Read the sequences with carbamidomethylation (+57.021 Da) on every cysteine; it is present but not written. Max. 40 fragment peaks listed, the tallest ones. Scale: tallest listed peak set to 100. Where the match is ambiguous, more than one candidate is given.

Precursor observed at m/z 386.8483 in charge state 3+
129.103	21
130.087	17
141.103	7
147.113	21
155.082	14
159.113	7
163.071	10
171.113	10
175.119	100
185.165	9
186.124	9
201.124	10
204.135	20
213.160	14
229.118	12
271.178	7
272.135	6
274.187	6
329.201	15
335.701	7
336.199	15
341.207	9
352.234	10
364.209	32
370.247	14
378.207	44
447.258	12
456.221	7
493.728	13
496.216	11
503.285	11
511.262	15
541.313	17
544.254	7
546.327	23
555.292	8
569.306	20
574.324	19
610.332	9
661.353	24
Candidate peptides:
1. ATCRDPEGPR (70%)
Interpreted peaks:
ion	m/z
y1	175.119
y5	555.292
y8^2	493.728
y9^2	544.254
b2-H2O	155.082

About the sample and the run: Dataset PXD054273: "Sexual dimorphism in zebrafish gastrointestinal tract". Source organism: Danio rerio. Recorded for this sample: material: gastrointestinal tract. Proteolysis: trypsin. Fragmentation by HCD; spectra measured on Q Exactive HF.